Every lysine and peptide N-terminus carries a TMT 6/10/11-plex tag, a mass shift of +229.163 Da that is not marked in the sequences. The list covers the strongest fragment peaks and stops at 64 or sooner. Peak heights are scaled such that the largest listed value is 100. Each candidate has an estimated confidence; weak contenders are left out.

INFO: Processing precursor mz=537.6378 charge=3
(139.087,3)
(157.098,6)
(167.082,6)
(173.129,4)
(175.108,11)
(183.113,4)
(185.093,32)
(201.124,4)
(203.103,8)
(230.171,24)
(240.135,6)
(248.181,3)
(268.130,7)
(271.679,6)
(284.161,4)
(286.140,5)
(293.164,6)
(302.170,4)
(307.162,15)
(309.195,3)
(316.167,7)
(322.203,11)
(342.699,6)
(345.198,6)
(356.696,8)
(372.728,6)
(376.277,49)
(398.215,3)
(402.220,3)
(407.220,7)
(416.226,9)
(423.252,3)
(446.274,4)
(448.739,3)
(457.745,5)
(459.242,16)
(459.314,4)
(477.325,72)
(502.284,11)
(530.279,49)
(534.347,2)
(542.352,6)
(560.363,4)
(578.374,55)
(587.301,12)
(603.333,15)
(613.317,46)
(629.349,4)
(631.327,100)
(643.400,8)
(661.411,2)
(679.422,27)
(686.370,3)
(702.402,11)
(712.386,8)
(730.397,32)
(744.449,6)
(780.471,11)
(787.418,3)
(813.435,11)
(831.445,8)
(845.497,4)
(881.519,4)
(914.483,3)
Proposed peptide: DGGATVTTTTTK
Certainty: almost certain, 99%
Modifications: only the fixed ones | Calculated monoisotopic mass: 1609.8929 Da | Matched intensity: 78% | Bond coverage: 11 of 11 | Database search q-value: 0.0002 | Precursor neutral mass: 1609.892 Da | Residues whose order the peaks leave open: none
Annotation:
173.129,internal TV-CO
175.108,internal TT-CO
183.113,internal TV-H2O
185.093,internal TT-H2O
201.124,internal TV
203.103,internal TT
230.171,whole tag
284.161,internal TVT-H2O
302.170,internal TVT
345.198,b1
376.277,y1
402.220,b2
459.242,b3
459.314,y2-H2O
477.325,y2
502.284,a4
530.279,b4
560.363,y3-H2O
578.374,y3
603.333,a5
613.317,b5-H2O
631.327,b5
661.411,y4-H2O
679.422,y4
702.402,a6
712.386,b6-H2O
730.397,b6
780.471,y5
813.435,b7-H2O
831.445,b7
881.519,y6
914.483,b8-H2O

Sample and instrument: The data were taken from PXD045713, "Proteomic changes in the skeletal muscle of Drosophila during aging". Sample: Drosophila melanogaster. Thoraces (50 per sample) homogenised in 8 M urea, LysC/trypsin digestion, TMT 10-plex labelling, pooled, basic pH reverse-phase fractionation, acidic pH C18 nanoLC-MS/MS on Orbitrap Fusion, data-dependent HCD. The proteins were cleaved with trypsin. Mass spectrometer Orbitrap Fusion, fragmentation HCD.